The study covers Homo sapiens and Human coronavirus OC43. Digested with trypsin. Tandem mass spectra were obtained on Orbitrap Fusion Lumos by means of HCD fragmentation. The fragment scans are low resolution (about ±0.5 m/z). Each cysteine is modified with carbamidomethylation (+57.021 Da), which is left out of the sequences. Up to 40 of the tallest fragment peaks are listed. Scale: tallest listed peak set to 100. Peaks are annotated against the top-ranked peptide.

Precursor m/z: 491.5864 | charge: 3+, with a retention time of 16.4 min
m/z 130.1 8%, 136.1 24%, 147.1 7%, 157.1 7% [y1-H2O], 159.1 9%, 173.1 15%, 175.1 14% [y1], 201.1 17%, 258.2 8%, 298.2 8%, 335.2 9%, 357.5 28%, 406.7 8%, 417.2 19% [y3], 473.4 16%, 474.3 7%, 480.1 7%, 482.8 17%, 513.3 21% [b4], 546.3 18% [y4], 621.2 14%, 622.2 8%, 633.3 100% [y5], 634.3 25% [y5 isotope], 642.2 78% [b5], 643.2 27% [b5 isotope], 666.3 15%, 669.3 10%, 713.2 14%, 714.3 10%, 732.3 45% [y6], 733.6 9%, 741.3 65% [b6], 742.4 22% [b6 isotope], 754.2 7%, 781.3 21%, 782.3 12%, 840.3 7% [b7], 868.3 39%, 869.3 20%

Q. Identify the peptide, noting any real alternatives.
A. RQLDEVVSENQR
Match confidence: almost certain, 99%